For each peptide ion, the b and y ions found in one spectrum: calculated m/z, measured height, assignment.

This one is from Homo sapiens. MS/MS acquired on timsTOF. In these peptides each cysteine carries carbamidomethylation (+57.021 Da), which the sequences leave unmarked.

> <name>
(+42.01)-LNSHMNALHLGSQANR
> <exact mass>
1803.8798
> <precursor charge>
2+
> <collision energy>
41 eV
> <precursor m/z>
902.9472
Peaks
625.276/0.494 b5 | 632.311/0.528 y6 | 745.395/0.753 y7 | 810.356/0.854 b7 | 882.454/0.753 y8 |
995.538/0.528 y9 | 1066.575/0.472 y10 | 1173.583/1.000 b10 | 1180.618/0.393 y11 | 1317.637/0.337 b12

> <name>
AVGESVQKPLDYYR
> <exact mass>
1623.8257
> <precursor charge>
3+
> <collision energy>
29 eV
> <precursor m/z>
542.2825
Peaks
228.134/0.228 b3 | 338.182/0.147 y2 | 413.708/0.324 y6 2+ | 444.209/0.194 b5 | 477.756/0.327 y7 2+ |
501.246/0.188 y3 | 541.785/0.150 y8 2+ | 543.277/0.243 b6 | 591.319/0.422 y9 2+ | 616.273/0.168 y4 |
634.835/1.000 y10 2+ | 644.333/0.416 b12 2+ | 671.336/0.087 b7 | 699.357/0.145 y11 2+ | 727.867/0.650 y12 2+ |
729.357/0.199 y5 | 777.402/0.295 y13 2+ | 826.409/0.875 y6 | 954.504/0.249 y7 | 1082.563/0.263 y8 |
1181.631/0.156 y9 | 1268.663/0.188 y10

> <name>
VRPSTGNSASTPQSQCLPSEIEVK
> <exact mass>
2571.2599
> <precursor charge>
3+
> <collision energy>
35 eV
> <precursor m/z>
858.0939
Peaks
256.177/0.371 b2 | 375.224/0.736 y3 | 401.221/0.679 y7 2+ | 479.241/0.421 b10 2+ | 488.308/0.421 y4 |
529.765/1.000 b11 2+ | 537.779/0.635 y9 2+ | 685.837/0.705 b14 2+ | 712.374/0.579 b7 | 757.880/0.541 y13 2+ |
801.435/0.497 y7 | 808.403/0.409 y14 2+ | 829.881/0.352 b16 2+ | 851.919/0.509 y15 2+ | 870.443/0.226 b9 |
886.423/0.705 b17 2+ | 914.519/0.302 y8 | 957.475/0.195 b10 | 1042.987/0.616 b20 2+ | 1058.522/0.233 b11 |
1074.550/0.434 y9 | 1099.529/0.377 b21 2+ | 1159.052/0.484 y22 2+ | 1283.634/0.245 b13 | 1289.641/0.497 y11 |
1498.724/0.245 b15 | 1658.755/0.138 b16

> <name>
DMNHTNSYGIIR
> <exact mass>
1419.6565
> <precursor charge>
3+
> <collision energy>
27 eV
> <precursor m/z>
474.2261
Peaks
288.203/0.442 y2 | 401.287/0.492 y3 | 458.309/1.000 y4 | 498.177/0.457 b4 | 567.238/0.432 b10 2+ |
587.802/0.578 y10 2+ | 599.224/0.372 b5 | 621.372/0.452 y5 | 708.404/0.312 y6 | 713.267/0.699 b6 |
800.299/0.261 b7 | 822.447/0.201 y7 | 923.495/0.166 y8 | 1020.384/0.236 b9 | 1060.553/0.186 y9

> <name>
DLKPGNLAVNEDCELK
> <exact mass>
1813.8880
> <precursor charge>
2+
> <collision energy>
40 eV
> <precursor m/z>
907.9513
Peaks
357.213/0.552 b3 | 549.270/0.294 y4 | 625.330/0.608 b6 | 664.297/0.266 y5 | 907.383/1.000 y7 |
908.520/0.161 b9 | 1006.451/0.385 y8 | 1077.488/0.259 y9 | 1458.689/0.357 y13 | 1668.790/0.510 b15